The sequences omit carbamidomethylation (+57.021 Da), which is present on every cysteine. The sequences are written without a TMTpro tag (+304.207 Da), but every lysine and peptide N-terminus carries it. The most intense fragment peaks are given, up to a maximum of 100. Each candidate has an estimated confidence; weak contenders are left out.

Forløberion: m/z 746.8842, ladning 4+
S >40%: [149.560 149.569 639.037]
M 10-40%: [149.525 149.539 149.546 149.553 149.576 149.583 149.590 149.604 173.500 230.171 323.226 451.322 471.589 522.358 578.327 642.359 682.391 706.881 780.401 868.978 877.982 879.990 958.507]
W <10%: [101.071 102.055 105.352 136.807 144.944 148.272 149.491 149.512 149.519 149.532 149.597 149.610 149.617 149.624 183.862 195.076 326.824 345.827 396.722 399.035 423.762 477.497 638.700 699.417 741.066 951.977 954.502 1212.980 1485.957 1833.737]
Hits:
- SSEDKQEM(ox)LQTEGSQCAK, probability 90%
Elemental formula: C104[13C]21H209N27[15N]6O45S2 | Theoretical neutral mass: 2983.5048 Da | Mass error: +1.0 ppm | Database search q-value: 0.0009 | Protein's organism: Mus musculus | Residues whose order the peaks leave open: S1-K5, L9-E12, G13-Q15
Assignments:
* 451.322 = y1
* 522.358 = y2
* 780.401 = b8(2+)
* 682.391 = y3
* 642.359 = b6(2+)
* 578.327 = b5(2+)
* 706.881 = b7(2+)
* 954.502 = y6
* 102.055 = immonium E
* 101.071 = immonium Q

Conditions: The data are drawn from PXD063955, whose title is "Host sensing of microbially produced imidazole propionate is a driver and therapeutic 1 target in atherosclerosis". Organism(s): Mus musculus. The proteins had been digested by trypsin. Acquisition details: instrument Orbitrap Fusion, fragmentation HCD.